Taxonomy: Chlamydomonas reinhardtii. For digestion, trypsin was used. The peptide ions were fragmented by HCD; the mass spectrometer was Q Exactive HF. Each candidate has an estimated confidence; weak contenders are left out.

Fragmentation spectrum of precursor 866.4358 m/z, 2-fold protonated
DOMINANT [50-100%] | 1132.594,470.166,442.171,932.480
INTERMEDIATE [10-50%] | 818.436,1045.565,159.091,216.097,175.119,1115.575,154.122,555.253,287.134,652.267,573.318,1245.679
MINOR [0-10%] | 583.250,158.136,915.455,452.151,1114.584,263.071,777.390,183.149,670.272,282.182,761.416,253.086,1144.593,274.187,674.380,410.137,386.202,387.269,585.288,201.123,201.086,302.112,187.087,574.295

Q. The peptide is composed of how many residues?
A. 16 residues long.

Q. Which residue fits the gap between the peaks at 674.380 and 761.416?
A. The peaks are 87.036 apart, matching serine (S) with residue mass 87.032.

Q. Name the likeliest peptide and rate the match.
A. {"QGDWISLNGSTGEIVR": 0.99}

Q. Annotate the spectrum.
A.
immonium W: 159.091
y1: 175.119
internal IS: 201.123
y2: 274.187
internal DW: 302.112
y3: 387.269
b4-NH3: 470.166
b5-NH3: 583.250
y6: 674.380
y7: 761.416
y8: 818.436
y9-NH3: 915.455
y9: 932.480
y10: 1045.565
y11-H2O: 1114.584
y11-NH3: 1115.575
y11: 1132.594
y12: 1245.679

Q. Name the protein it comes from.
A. pyruvate, phosphate dikinase (CHLRE_17g734548v5, A0A2K3CR97), residues 574 to 589.

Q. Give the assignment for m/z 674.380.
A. The ion observed at m/z 674.380 is y6. It represents the last 6 residues (TGEIVR), charge 1+.

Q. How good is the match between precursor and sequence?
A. The error is -1.0 ppm, given a calculated m/z of 866.4367.